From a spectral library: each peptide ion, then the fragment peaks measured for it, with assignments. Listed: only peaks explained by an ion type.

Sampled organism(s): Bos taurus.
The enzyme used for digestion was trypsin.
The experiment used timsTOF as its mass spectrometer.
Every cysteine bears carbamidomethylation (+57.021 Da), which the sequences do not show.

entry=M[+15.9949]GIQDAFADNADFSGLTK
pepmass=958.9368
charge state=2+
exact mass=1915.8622
254.149(0.03) <b3-CH4SO>,
290.153(0.03) <a3>,
318.149(0.14) <b3>,
446.207(0.08) <b4>,
505.289(0.05) <y5>,
544.207(0.03) <b5-NH3>,
561.238(0.03) <b5>,
568.271(0.04) <b6-CH4SO>,
632.272(0.06) <b6>,
652.362(0.03) <y6>,
751.334(0.04) <a7>,
779.333(0.08) <b7>,
850.369(0.05) <b8>,
952.467(0.08) <y9>,
965.395(0.06) <b9>,
1067.490(0.05) <y10>,
1138.534(0.07) <y11>,
1139.533(0.08) <y11 iso1>,
1267.582(0.05) <y12-H2O>,
1285.604(0.08) <y12>,
1916.858(1.00) <precursor>
How sure: 99%